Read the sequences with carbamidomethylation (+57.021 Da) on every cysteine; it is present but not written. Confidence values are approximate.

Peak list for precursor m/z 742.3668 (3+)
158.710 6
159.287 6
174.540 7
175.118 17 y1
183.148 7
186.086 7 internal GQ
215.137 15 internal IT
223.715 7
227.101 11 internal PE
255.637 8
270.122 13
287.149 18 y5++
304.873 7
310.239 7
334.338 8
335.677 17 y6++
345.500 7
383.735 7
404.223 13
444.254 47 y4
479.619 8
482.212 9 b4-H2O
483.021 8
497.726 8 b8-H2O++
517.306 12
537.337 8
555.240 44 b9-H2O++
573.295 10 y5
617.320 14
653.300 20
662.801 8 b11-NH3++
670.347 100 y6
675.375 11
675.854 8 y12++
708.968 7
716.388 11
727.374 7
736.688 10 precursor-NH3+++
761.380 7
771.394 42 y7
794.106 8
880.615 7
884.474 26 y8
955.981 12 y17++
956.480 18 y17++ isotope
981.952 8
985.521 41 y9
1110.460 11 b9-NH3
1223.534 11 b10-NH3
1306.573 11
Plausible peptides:
- QWGQFLDHDITLTPEPATR	99%
PTMs: none; Precursor error: -5.7 ppm; Bond coverage: 9 of 18; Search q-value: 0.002; Observed mass: 2224.079 Da; Peptide ends: one end was not made by the enzyme; Residues the ladder does not order: Q1-W2, G3-D7, H8-I10, P16-T18

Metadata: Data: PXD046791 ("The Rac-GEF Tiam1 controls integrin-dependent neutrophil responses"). The sample originates from Mus musculus. Experimental condition: material: neutrophils; treatment: fMLP; bait GST-Rac1-G15A; extract: GST-Rac1-G15A pull-down, high-pH reversed-phase fractions. The proteins were cleaved with trypsin. Spectra from Orbitrap Fusion Lumos, fragmentation method HCD.